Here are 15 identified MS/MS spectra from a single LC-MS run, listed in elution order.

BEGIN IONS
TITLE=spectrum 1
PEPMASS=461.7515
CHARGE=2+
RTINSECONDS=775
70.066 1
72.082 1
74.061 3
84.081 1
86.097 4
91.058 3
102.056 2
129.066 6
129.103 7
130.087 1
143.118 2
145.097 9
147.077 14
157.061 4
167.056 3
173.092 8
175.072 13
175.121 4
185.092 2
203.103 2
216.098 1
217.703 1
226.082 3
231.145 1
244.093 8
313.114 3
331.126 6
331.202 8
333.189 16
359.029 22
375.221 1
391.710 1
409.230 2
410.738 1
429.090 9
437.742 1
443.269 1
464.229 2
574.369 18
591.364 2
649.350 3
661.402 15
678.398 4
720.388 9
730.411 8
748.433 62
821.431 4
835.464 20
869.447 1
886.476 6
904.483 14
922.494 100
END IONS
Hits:
1) SSSSLKTGR (almost certain, 99%)
Bonds covered: 7 of 8; From protein: General transcription factor 3C polypeptide 1 (GTF3C1, Q12789); Protein's organism: Homo sapiens; Order not fixed by the main ion series: T7-G8
Fragment matches: 922.494 p; 748.433 y7; 835.464 y8; 574.369 y5; 333.189 y3; 661.402 y6; 147.077 a2; 175.072 b2; 331.202 y6++; 244.093 b3-H2O; 331.126 b4-H2O; 157.061 b2-H2O; 86.097 L/I immonium; 175.121 y1; 74.061 T immonium; 409.230 y8-H2O++; 84.081 K-NH3 immonium; 231.145 y4++; 443.269 y4-H2O

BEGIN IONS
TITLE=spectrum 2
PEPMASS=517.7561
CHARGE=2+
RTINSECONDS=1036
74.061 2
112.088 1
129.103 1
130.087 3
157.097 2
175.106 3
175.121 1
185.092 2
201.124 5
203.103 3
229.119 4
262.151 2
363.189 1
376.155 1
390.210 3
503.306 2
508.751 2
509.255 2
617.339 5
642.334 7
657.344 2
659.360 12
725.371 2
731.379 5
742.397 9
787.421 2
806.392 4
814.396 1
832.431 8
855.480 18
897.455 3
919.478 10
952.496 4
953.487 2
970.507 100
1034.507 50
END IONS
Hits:
1) DIM[Oxidation]PSGRSR (almost certain, 99%)
Bonds covered: 5 of 8; From protein: Pumilio homolog 2 (PUM2, Q8TB72); Protein's organism: Homo sapiens; Order not fixed by the main ion series: P4-R7
Fragment matches: 1034.507 p; 855.480 y8-CH4SO; 659.360 y6; 919.478 y8; 742.397 y7-CH4SO; 642.334 y6-NH3; 201.124 a2; 229.119 b2; 806.392 y7; 262.151 y2; 508.751 p-H2O++; 376.155 b3; 112.088 R-NH3 immonium; 175.121 y1

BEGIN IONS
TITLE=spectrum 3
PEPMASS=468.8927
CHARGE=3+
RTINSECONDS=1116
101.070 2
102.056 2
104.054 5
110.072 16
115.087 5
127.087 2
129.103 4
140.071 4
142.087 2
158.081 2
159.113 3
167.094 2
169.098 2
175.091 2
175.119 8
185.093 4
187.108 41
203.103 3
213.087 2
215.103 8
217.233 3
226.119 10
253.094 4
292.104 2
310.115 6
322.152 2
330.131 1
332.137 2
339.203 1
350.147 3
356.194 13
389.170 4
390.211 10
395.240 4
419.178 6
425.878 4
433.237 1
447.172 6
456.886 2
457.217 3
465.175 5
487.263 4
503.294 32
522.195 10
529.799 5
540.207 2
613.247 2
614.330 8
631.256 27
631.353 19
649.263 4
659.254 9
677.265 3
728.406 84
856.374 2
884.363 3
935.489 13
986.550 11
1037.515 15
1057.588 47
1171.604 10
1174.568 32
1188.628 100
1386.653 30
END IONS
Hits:
1) ETHDGHPQLTNR (almost certain, 99%)
Bonds covered: 9 of 11; From protein: Receptor for retinol uptake STRA6 (STRA6, Q9BX79); Protein's organism: Homo sapiens; Order not fixed by the main ion series: D4-G5, T10-N11
Fragment matches: 728.406 y6; 1174.568 y10; 503.294 y4; 631.353 y5; 110.072 H immonium; 1037.515 y9; 356.194 y6-NH3++; 226.119 PQ internal; 390.211 y3; 522.195 b5-H2O; 659.254 b6-H2O; 614.330 y5-NH3; 175.119 y1; 447.172 HDGH internal; 310.115 HDG internal; 465.175 b4-H2O; 253.094 HD internal; 425.878 y11+++; 884.363 b8-H2O; 677.265 b6; 350.147 b3-H2O; 203.103 a2; 540.207 b5; 102.056 a1; 101.070 Q immonium; 213.087 b2-H2O; 330.131 b6-H2O++; 339.203 PQL internal; 433.237 y7++
Probable co-eluting peptide: DVMASQKRPSQR/3 at m/z 468.25, with 215.103 b2; 487.263 y4; 986.550 y8; 1057.588 y9; 1188.628 y10

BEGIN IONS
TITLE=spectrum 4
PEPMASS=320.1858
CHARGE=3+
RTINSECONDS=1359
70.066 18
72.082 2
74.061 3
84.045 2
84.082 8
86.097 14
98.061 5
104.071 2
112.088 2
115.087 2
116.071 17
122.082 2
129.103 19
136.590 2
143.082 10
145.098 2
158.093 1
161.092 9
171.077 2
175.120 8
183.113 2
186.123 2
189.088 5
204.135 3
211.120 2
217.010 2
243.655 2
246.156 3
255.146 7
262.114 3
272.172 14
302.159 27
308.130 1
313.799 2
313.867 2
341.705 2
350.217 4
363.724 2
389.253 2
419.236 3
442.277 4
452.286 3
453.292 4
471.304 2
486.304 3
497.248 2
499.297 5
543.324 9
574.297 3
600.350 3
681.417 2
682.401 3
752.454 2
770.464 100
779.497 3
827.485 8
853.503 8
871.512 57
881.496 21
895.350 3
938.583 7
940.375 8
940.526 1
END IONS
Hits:
1) STARTGLPR (almost certain, 99%)
Bonds covered: 8 of 8; From protein: Protein MENT (MENT, Q9BUN1); Protein's organism: Homo sapiens; Order not fixed by the main ion series: none
Fragment matches: 770.464 y7; 871.512 y8; 70.066 P immonium; 86.097 L/I immonium; 272.172 y2; 161.092 a2; 543.324 y5; 175.120 y1; 853.503 y8-H2O; 255.146 y2-NH3; 189.088 b2; 442.277 y4; 350.217 y6++; 574.297 b6; 682.401 y6-NH3; 74.061 T immonium; 112.088 R-NH3 immonium; 681.417 y6-H2O; 136.590 y2++; 341.705 y6-NH3++; 171.077 b2-H2O; 752.454 y7-H2O; 158.093 y1-NH3

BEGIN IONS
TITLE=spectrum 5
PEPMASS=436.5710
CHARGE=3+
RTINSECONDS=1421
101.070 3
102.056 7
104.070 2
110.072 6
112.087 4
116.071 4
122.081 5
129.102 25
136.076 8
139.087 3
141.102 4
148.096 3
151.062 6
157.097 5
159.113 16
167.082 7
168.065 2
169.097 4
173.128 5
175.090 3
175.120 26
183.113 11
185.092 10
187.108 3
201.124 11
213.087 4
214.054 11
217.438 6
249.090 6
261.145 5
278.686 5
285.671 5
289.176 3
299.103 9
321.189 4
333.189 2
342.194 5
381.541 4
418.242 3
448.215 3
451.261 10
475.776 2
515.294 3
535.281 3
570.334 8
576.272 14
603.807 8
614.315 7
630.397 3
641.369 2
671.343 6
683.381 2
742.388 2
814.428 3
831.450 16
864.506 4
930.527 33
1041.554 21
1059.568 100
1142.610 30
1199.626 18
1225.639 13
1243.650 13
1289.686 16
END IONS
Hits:
1) EVEKQDKYLR (highly likely, 90%)
Bonds covered: 4 of 9; From protein: OTU domain-containing protein 1 (OTUD1, Q5VV17); Protein's organism: Homo sapiens; Order not fixed by the main ion series: E1-E3, K4-Q5, D6-K7, Y8-L9
Fragment matches: 175.120 y1; 201.124 a2; 451.261 y3; 136.076 Y immonium; 102.056 a1; 614.315 b5; 112.087 R-NH3 immonium; 101.070 Q immonium; 475.776 y7++

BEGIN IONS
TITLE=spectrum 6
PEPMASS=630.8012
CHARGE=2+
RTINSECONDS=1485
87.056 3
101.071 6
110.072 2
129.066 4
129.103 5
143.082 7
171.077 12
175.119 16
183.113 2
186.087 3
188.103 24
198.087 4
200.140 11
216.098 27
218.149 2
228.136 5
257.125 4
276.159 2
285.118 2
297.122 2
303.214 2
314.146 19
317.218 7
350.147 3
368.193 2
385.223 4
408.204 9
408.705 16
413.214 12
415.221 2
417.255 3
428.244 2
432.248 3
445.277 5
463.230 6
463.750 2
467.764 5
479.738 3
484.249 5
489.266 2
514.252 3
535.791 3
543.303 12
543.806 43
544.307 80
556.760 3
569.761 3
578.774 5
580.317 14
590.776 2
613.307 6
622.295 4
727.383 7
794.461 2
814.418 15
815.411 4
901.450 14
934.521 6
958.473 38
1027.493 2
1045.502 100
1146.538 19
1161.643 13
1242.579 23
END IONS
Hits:
1) NTSGSSFYNKR (almost certain, 99%)
Bonds covered: 10 of 10; From protein: Transmembrane protein 64 (TMEM64, Q6YI46); Protein's organism: Homo sapiens; Order not fixed by the main ion series: none
Fragment matches: 1045.502 y9; 958.473 y8; 216.098 b2; 188.103 a2; 1146.538 y10; 175.119 y1; 814.418 y6; 580.317 y4; 901.450 y7; 727.383 y5; 622.295 p-NH3++; 198.087 b2-H2O; 514.252 y9-H2O++; 479.738 y8++; 417.255 y3; 87.056 a1; 303.214 y2; 285.118 b3-H2O; 1027.493 y9-H2O

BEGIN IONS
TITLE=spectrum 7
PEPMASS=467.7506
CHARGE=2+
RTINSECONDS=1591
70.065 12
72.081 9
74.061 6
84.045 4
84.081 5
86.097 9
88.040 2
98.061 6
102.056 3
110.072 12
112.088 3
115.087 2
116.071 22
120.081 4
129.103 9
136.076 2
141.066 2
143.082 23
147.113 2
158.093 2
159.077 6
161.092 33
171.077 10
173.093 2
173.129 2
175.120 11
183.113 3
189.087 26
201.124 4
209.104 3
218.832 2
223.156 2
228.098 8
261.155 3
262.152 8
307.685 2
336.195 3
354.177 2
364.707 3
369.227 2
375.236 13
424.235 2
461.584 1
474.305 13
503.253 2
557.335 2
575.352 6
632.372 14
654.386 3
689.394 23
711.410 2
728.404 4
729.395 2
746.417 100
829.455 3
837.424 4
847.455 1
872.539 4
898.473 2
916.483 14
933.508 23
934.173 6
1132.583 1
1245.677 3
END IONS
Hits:
1) STGGGTVISR (almost certain, 99%)
Bonds covered: 9 of 9; From protein: Zinc finger protein 687 (ZNF687, Q8N1G0); Protein's organism: Homo sapiens; Order not fixed by the main ion series: none
Fragment matches: 746.417 y8; 161.092 a2; 189.087 b2; 689.394 y7; 632.372 y6; 375.236 y3; 474.305 y4; 175.120 y1; 171.077 b2-H2O; 72.081 V immonium; 86.097 L/I immonium; 228.098 b3-H2O; 262.152 y2; 575.352 y5; 74.061 T immonium; 159.077 TG internal; 728.404 y8-H2O; 201.124 TV internal; 364.707 y8-H2O++; 183.113 TV-H2O internal; 829.455 y9-H2O; 112.088 R-NH3 immonium; 336.195 y7-H2O++; 158.093 y1-NH3; 729.395 y8-NH3; 307.685 y6-H2O++; 424.235 y9++; 141.066 TG-H2O internal; 173.129 TV-CO internal; 557.335 y5-H2O; 847.455 y9

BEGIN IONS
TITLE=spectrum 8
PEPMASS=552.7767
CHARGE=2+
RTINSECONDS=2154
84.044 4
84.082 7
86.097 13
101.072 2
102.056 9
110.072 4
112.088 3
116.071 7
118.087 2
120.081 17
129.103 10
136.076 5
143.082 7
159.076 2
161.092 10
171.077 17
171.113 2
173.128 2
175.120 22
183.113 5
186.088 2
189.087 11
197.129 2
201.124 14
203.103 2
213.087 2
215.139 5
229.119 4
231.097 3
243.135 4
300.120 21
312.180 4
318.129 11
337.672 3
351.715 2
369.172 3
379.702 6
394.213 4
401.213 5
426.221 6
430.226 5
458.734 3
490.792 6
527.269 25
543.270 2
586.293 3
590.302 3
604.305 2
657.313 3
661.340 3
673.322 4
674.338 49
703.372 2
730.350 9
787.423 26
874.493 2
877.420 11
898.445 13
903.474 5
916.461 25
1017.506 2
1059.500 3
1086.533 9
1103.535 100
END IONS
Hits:
1) STELFTNHR (almost certain, 99%)
Bonds covered: 8 of 8; From protein: Protein PTHB1 (BBS9, Q3SYG4); Protein's organism: Homo sapiens; Order not fixed by the main ion series: none
Fragment matches: 674.338 y5; 787.423 y6; 916.461 y7; 527.269 y4; 175.120 y1; 300.120 b3-H2O; 120.081 F immonium; 171.077 b2-H2O; 86.097 L/I immonium; 898.445 y7-H2O; 318.129 b3; 189.087 b2; 161.092 a2; 102.056 E immonium; 426.221 y3; 215.139 EL-CO internal; 394.213 y6++; 312.180 y2; 84.044 E-H2O immonium; 110.072 H immonium; 243.135 EL internal; 112.088 R-NH3 immonium; 657.313 y5-NH3; 337.672 y5++; 231.097 TE internal; 458.734 y7++; 213.087 TE-H2O internal; 1017.506 y8; 203.103 TE-CO internal

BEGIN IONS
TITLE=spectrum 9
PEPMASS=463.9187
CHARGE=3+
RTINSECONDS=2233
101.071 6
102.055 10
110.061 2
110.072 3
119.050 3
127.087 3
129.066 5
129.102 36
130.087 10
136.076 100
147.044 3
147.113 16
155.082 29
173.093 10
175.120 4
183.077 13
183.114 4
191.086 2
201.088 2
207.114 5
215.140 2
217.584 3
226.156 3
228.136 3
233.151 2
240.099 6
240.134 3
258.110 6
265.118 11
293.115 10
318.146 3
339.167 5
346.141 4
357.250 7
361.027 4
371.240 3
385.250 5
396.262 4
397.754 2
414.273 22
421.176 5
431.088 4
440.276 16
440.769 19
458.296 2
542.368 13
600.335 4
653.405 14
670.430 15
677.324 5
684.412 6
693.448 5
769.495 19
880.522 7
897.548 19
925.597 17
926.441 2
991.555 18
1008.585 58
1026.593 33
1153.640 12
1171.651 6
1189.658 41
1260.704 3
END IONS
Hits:
1) EAYEQVQKGPLK (almost certain, 99%)
Bonds covered: 10 of 11; From protein: Protein FAM32A (FAM32A, Q9Y421); Protein's organism: Homo sapiens; Order not fixed by the main ion series: P10-L11
Fragment matches: 136.076 Y immonium; 1008.585 y9-H2O; 1189.658 y10; 129.102 y1-H2O; 1026.593 y9; 155.082 GP internal; 414.273 y4; 440.769 y8-NH3++; 769.495 y7; 897.548 y8; 147.113 y1; 670.430 y6; 653.405 y6-NH3; 542.368 y5; 183.077 b2-H2O; 265.118 YE-CO internal; 130.087 y1-NH3; 293.115 YE internal; 173.093 a2; 102.055 a1; 880.522 y8-NH3; 357.250 y3; 101.071 Q immonium; 240.099 EQ-H2O internal; 258.110 EQ internal; 1171.651 y10-H2O; 421.176 YEQ internal; 385.250 y7++; 396.262 y4-H2O; 346.141 b3-H2O; 228.136 QV internal; 1260.704 y11; 127.087 GP-CO internal; 201.088 b2

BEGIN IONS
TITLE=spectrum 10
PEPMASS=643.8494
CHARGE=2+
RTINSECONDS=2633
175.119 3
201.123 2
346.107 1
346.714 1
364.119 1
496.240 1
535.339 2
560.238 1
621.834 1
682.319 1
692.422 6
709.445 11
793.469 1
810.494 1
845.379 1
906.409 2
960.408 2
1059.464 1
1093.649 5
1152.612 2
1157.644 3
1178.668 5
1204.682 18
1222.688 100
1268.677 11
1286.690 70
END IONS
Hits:
1) ESM[Oxidation]LTPPIARR (highly likely, 90%)
Bonds covered: 5 of 10; From protein: Fanconi anemia group D2 protein (FANCD2, Q9BXW9); Protein's organism: Homo sapiens; Order not fixed by the main ion series: S2-M3, P6-R10
Fragment matches: 1286.690 p; 709.445 y6; 692.422 y6-NH3; 1093.649 y10-CH4SO; 175.119 y1; 1157.644 y10; 793.469 y7-NH3; 346.107 b3-H2O; 346.714 y6-NH3++; 364.119 b3; 560.238 b5-H2O; 810.494 y7

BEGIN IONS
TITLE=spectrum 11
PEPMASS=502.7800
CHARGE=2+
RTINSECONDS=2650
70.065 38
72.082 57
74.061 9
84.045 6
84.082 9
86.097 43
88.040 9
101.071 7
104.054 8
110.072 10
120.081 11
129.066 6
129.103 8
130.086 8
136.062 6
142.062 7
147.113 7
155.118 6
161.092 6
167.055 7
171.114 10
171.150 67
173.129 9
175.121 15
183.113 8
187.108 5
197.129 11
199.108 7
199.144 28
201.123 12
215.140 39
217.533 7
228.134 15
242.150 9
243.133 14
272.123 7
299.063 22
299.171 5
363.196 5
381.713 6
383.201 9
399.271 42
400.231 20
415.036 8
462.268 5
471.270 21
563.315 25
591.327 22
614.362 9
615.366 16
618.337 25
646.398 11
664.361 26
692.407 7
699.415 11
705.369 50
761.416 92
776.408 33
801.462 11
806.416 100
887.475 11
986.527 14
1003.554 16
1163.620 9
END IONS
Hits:
1) VVTSFAPQR (almost certain, 99%)
Bonds covered: 6 of 8; From protein: Laminin subunit beta-2 (LAMB2, P55268); Protein's organism: Homo sapiens; Order not fixed by the main ion series: P7-Q8
Fragment matches: 806.416 y7; 171.150 a2; 72.082 V immonium; 705.369 y6; 70.065 P immonium; 199.144 b2; 618.337 y5; 471.270 y4; 400.231 y3; 175.121 y1; 120.081 F immonium; 887.475 y8-H2O; 383.201 y3-NH3; 74.061 T immonium; 101.071 Q immonium; 84.045 Q-NH3 immonium

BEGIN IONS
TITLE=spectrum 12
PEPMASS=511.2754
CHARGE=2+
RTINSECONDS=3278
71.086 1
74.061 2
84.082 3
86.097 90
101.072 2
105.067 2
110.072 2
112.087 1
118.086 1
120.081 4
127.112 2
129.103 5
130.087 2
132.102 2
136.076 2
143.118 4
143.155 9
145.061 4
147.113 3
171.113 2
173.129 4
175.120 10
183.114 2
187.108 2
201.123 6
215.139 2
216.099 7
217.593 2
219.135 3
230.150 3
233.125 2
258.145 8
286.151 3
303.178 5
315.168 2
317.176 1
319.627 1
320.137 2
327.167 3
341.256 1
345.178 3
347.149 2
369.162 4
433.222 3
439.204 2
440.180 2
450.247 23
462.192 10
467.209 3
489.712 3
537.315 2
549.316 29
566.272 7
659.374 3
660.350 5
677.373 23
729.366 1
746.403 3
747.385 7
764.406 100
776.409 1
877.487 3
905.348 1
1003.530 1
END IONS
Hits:
1) SGISQVFQR (almost certain, 99%)
Bonds covered: 7 of 8; Order not fixed by the main ion series: S1-G2
Fragment matches: 764.406 y6; 86.097 L/I immonium; 549.316 y4; 450.247 y3; 677.373 y5; 175.120 y1; 258.145 b3; 216.099 SQ internal; 747.385 y6-NH3; 201.123 IS internal; 660.350 y5-NH3; 303.178 y2; 120.081 F immonium; 143.118 GI-CO internal; 173.129 IS-CO internal; 145.061 b2; 877.487 y7; 345.178 b4; 327.167 b4-H2O; 746.403 y6-H2O; 230.150 a3; 433.222 y3-NH3; 286.151 y2-NH3; 315.168 SQV internal; 101.072 Q immonium; 171.113 GI internal; 183.114 IS-H2O internal; 112.087 R-NH3 immonium

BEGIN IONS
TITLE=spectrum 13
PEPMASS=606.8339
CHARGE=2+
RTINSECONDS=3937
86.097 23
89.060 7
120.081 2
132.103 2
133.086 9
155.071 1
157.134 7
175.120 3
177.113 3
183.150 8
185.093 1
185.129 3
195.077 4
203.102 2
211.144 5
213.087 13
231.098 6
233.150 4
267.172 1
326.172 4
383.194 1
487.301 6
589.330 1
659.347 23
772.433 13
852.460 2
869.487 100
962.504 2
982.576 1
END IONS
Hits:
1) ETIPLGDLQAR (almost certain, 99%)
Bonds covered: 6 of 10; From protein: Taperin (TPRN, Q4KMQ1); Protein's organism: Homo sapiens; Order not fixed by the main ion series: E1-T2, G6-D7, L8-A10
Fragment matches: 869.487 y8; 659.347 y6; 86.097 L/I immonium; 213.087 b2-H2O; 772.433 y7; 183.150 IP-CO internal; 231.098 b2; 487.301 y4; 211.144 IP internal; 326.172 b3-H2O; 175.120 y1; 203.102 a2; 852.460 y8-NH3; 383.194 PLGD internal; 982.576 y9

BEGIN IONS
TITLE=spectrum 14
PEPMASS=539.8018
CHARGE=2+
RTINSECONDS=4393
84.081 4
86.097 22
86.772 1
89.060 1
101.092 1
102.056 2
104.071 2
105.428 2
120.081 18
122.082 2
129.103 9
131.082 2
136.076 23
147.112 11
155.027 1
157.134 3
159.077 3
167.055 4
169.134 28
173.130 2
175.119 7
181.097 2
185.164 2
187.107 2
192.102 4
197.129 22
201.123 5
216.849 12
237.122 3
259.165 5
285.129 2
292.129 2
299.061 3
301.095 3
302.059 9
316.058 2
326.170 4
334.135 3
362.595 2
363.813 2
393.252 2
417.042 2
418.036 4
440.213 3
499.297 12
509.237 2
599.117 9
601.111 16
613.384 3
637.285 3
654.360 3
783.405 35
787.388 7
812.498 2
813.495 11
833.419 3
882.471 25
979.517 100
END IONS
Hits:
1) VPVENFFVK (almost certain, 99%)
Bonds covered: 7 of 8; From protein: Splicing regulator SDE2 (SDE2, Q6IQ49); Protein's organism: Homo sapiens; Order not fixed by the main ion series: N5-F6
Fragment matches: 979.517 y8; 783.405 y6; 169.134 a2; 882.471 y7; 197.129 b2; 120.081 F immonium; 147.112 y1; 129.103 y1-H2O; 84.081 K-NH3 immonium; 326.170 PVE internal; 440.213 PVEN internal; 654.360 y5; 833.419 b7; 102.056 E immonium; 393.252 y3

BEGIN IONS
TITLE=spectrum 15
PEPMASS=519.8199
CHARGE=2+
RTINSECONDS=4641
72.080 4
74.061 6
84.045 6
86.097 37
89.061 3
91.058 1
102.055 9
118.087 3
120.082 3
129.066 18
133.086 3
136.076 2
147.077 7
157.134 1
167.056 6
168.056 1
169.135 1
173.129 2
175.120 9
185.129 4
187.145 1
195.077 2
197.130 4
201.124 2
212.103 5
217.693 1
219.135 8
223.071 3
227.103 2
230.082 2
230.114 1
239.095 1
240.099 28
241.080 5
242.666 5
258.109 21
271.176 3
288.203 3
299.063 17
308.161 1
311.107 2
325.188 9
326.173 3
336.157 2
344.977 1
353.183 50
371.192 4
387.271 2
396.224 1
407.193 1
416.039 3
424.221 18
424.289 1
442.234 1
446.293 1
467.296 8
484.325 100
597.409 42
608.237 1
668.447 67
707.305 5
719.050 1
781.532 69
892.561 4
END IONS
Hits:
1) EQLALPVLR (almost certain, 99%)
Bonds covered: 7 of 8; From protein: Cancer-related nucleoside-triphosphatase (NTPCR, Q9BSD7); Protein's organism: Homo sapiens; Order not fixed by the main ion series: E1-Q2
Fragment matches: 484.325 y4; 781.532 y7; 668.447 y6; 353.183 b3-H2O; 597.409 y5; 86.097 L/I immonium; 240.099 b2-H2O; 258.109 b2; 424.221 b4-H2O; 175.120 y1; 102.055 a1; 467.296 y4-NH3; 84.045 E-H2O immonium; 241.080 b2-NH3; 242.666 y4++; 72.080 V immonium; 185.129 LA internal; 371.192 b3; 892.561 y8-NH3; 197.130 PV internal; 271.176 y2-NH3; 288.203 y2; 387.271 y3; 230.114 a2; 169.135 PV-CO internal; 157.134 LA-CO internal; 442.234 b4

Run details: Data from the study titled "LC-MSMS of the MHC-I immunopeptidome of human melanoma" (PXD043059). organism=Homo sapiens. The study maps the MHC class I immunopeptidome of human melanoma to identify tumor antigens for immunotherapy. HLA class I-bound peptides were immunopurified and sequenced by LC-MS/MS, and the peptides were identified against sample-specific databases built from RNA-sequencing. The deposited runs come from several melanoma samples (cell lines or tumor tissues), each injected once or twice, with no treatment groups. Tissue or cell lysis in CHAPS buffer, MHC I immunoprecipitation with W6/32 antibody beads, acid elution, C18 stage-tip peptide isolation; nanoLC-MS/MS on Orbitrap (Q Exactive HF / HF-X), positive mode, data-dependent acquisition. The samples were not digested with a protease.